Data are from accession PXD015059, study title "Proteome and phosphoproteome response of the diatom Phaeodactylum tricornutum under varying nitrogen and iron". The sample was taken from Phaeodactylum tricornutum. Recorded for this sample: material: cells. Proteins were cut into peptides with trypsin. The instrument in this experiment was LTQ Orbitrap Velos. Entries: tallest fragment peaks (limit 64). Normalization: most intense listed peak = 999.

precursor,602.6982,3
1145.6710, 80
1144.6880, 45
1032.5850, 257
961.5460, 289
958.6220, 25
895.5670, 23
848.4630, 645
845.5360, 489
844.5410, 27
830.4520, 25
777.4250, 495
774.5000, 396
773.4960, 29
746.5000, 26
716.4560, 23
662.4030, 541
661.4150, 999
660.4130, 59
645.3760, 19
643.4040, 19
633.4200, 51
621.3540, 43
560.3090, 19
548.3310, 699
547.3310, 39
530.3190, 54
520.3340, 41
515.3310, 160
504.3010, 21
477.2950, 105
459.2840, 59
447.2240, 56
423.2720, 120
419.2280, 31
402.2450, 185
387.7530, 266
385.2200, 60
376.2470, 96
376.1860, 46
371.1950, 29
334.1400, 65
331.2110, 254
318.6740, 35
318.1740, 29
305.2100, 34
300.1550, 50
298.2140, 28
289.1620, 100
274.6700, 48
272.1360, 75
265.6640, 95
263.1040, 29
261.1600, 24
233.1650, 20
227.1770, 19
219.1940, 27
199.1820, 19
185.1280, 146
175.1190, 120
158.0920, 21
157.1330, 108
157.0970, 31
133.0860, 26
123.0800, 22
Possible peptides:
1. [iTRAQ8plex]-ATALLALADFIINR - high
Mods: an iTRAQ 8-plex tag on the N-terminus
Chemical formula: C76[13C]7H140N21[15N]O22
Calculated mass: 1805.0718 Da
Precursor mass error: +0.6 ppm
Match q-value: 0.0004
Protein: Uncharacterized protein (PTTT1_LOCUS47475, A0A8J9SHV6)
Residues: 178-191
Protein's organism: Phaeodactylum tricornutum
Precursor neutral mass: 1805.073 Da
What each peak is:
| m/z | ion |
|---|---|
| 661.4150 | b4 |
| 548.3310 | b3 |
| 848.4630 | y7 |
| 662.4030 | y5 |
| 777.4250 | y6 |
| 845.5360 | b6 |
| 774.5000 | b5 |
| 961.5460 | y8 |
| 1032.5850 | y9 |
| 402.2450 | y3 |
| 515.3310 | y4 |
| 185.1280 | AL internal |
| 175.1190 | y1 |
| 157.1330 | AL-28 internal |
| 477.2950 | b2 |
| 289.1620 | y2 |
| 376.2470 | b1 |
| 1145.6710 | y10 |
| 272.1360 | y2-17 |
| 334.1400 | ADF internal |
| 385.2200 | y3-17 |
| 459.2840 | b2-18 |
| 447.2240 | LADF internal |
| 530.3190 | b3-18 |
| 633.4200 | a4 |
| 300.1550 | LAD internal |
| 376.1860 | DFI internal |
| 1144.6880 | b9 |
| 520.3340 | a3 |
| 305.2100 | intact tag |
| 263.1040 | DF internal |
| 371.1950 | ALAD internal |
| 298.2140 | ALL internal |
| 830.4520 | y7-18 |
| 958.6220 | b7 |
| 261.1600 | FI internal |
| 158.0920 | y1-17 |
| 233.1650 | FI-28 internal |
| 227.1770 | LL internal |
| 199.1820 | LL-28 internal |
| 643.4040 | b4-18 |
| 645.3760 | y5-17 |